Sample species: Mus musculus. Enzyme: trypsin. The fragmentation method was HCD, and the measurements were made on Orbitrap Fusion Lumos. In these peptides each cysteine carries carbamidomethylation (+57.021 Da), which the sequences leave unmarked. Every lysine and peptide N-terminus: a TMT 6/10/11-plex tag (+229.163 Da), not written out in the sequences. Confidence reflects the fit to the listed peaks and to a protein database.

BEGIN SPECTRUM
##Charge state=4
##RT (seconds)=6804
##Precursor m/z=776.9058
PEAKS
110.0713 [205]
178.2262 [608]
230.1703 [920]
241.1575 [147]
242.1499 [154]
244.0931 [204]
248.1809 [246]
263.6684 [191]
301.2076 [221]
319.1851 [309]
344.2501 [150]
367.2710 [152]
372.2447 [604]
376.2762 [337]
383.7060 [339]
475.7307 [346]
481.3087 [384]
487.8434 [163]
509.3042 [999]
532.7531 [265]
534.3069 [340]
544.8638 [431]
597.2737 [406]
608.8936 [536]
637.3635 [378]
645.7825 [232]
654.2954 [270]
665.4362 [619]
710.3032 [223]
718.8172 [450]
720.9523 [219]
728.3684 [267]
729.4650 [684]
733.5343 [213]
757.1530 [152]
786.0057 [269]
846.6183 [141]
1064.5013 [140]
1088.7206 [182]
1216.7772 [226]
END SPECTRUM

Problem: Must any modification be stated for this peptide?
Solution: Yes - phosphorylation on S6.

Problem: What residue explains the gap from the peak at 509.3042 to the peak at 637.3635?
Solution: gap=128.0593; residue=glutamine (Q); residue mass=128.0586

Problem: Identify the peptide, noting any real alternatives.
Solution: AAHQES[Phospho]DNENEIQIQNQLKK (very strong)

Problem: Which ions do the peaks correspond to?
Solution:
y1+	376.2762
y2+	733.5343
y2++	367.2710
y3+	846.6183
y4++	487.8434
y5+	1088.7206
y5++	544.8638
y6+	1216.7772
y6++	608.8936
y7++	665.4362
y8++	729.4650
y9++	786.0057
b1+	301.2076
b2+	372.2447
b3+	509.3042
b4+	637.3635
b4++	319.1851
b5++	383.7060
y8-NH3++	720.9523
b7-H3PO4++	475.7307
b8-H3PO4+	1064.5013
b8-H3PO4++	532.7531
b9-H3PO4++	597.2737
b10-H3PO4++	654.2954
b11-H3PO4++	718.8172
a2+	344.2501
a3+	481.3087
int. IQ	242.1499
int. NE	244.0931
imm. H	110.0713
intact tag	230.1703

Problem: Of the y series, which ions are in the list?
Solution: y1, y2, y3, y4, y5, y6, y7, y8 and y9.

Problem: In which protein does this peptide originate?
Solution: Zinc finger MYM-type protein 4 (Zmym4, A2A791), residues 116 to 135.

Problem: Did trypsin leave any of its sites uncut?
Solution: Missed cleavages: 1; C-terminal to K19.